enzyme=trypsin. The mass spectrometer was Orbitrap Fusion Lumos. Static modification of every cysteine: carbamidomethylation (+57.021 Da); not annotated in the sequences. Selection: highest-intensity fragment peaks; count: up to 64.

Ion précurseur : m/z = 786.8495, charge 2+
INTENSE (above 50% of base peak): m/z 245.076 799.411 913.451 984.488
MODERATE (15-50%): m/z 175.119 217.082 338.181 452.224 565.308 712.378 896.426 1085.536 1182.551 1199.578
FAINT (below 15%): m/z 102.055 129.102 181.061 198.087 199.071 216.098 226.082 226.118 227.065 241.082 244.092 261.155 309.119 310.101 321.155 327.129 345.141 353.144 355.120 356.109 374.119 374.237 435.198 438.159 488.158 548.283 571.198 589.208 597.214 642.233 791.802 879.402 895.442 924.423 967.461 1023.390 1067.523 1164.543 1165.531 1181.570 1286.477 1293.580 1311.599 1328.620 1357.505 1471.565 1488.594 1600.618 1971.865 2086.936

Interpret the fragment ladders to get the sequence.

Neutral precursor mass: 1571.684 Da, from m/z 786.8495 at charge 2+.

We read the y series from the C-terminus, starting from water plus a proton (19.018):
y1 175.119: +156.101 = R
y2 338.181: +163.062 = Y
y3 452.224: +114.043 = N
y4 565.308: +113.084 = L/I
y5 712.378: +147.070 = F
y6 799.411: +87.033 = S
y7 913.451: +114.040 = N
y8 984.488: +71.037 = A
y9 1085.536: +101.048 = T
y10 1199.578: +114.042 = N
y11 1328.620: +129.042 = E
Subtract the last y ion from the whole peptide (MH+): 244.07 = maybe D + E, or M(+15.99) + P; order not shown

b ions: N-terminus first, starting mass one proton (1.007):
b2 245.076: +244.069 = maybe D + E, or M(+15.99) + P; order not shown
b3 374.119: +129.043 = E
b4 488.158: +114.039 = N
b5 589.208: +101.050 = T

So far the sequence reads [gap 244.069]ENTANSFLNYR, with masses in place of the unread parts. Leu and Ile weigh the same, so both are written L.

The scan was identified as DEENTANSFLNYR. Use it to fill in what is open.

244.069: DE, 244.070 by calculation
The whole peptide comes to 1571.685 Da, against 1571.684 measured.

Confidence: confident, 99%
Fragment annotation: imm(E) 102.06 | y1 175.12 | internal-NT-H2O 198.09 | internal-NT 216.10 | a2 217.08 | internal-EN-H2O 226.08 | b2-H2O 227.07 | internal-EN 244.09 | b2 245.08 | y2-NH3 321.16 | internal-ENT-H2O 327.13 | y2 338.18 | internal-ENT 345.14 | b3-H2O 356.11 | b3 374.12 | y3-NH3 435.20 | y3 452.22 | b4 488.16 | y4-NH3 548.28 | y4 565.31 | b5-H2O 571.20 | b5 589.21 | b6-H2O 642.23 | y5 712.38 | y6 799.41 | y7-H2O 895.44 | y7-NH3 896.43 | y7 913.45 | y8-NH3 967.46 | y8 984.49 | y9-H2O 1067.52 | y9 1085.54 | y10-H2O 1181.57 | y10-NH3 1182.55 | y10 1199.58 | y11-NH3 1311.60 | y11 1328.62